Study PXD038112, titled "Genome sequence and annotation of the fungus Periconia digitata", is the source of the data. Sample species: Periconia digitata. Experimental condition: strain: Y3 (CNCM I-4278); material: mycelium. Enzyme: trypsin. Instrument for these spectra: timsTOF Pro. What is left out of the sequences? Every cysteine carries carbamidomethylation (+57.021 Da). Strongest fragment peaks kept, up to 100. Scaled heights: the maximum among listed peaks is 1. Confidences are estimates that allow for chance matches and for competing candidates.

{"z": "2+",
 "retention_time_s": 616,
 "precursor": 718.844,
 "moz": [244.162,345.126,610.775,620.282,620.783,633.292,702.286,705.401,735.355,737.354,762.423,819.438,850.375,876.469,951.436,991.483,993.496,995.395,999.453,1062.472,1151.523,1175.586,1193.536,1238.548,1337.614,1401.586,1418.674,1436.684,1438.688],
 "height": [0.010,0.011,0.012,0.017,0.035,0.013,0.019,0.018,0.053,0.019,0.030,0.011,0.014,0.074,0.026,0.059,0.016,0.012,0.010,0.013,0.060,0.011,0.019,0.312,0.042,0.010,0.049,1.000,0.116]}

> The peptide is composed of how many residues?
15 residues in total.

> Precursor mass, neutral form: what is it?
1435.673 Da [(m/z − 1.00728) × 2].

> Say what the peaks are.
244.162 is y2, 610.775 is y13-H2O^2, 705.401 is y7, 762.423 is y8, 819.438 is y9, 876.469 is y10, 991.483 is y11, 999.453 is b11, 1151.523 is y12, 1193.536 is b13, 1238.548 is y13, 1337.614 is y14, 1436.684 is precursor

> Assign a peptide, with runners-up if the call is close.
- VVSCDGGGGPLGHPK (firm, 99%)

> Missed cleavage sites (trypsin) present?
Zero missed sites.

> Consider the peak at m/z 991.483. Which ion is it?
The peak at m/z 991.483 is y11: the last 11 residues (DGGGGPLGHPK), charge 1+.